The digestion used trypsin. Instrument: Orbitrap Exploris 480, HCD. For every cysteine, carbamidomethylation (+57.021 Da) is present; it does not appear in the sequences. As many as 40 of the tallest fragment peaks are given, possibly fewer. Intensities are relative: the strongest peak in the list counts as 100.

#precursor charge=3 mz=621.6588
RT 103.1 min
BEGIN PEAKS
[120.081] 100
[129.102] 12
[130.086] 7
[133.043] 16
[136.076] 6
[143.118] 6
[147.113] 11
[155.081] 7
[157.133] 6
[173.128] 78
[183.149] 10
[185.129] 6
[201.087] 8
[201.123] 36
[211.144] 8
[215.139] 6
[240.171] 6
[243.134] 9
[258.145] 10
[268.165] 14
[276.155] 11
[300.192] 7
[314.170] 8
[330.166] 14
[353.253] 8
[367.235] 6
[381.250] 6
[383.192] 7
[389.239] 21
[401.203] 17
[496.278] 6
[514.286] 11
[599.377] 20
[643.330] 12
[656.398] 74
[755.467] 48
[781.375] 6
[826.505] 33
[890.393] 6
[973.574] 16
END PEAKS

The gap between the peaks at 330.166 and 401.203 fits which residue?
The match is alanine (A): gap 71.037, residue mass 71.037.

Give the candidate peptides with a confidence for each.
SLEALESCFAVGPIIEK
P(correct): 99%

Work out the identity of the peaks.
120.081 = imm. F, 173.128 = a2, 656.398 = y6, 755.467 = y7, 201.123 = b2, 826.505 = y8, 389.239 = y3, 599.377 = y5, 401.203 = b4, 973.574 = y9, 133.043 = imm. C(cam), 268.165 = internal-GPI, 330.166 = b3, 643.330 = b6, 129.102 = y1-H2O, 147.113 = y1, 514.286 = b5, 276.155 = y2, 258.145 = y2-H2O, 183.149 = internal-PI-CO, 243.134 = internal-LE, 201.087 = internal-EA, 314.170 = internal-LEA, 211.144 = internal-PI, 130.086 = y1-NH3, 155.081 = internal-GP, 300.192 = y5++, 383.192 = b4-H2O, 496.278 = b5-H2O, 157.133 = internal-AL-CO, 381.250 = internal-GPII, 185.129 = internal-AL, 215.139 = internal-LE-CO, 890.393 = b8, 367.235 = internal-VGPI

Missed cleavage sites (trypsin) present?
No missed sites.

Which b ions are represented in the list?
b2, b3, b4, b5, b6 and b8.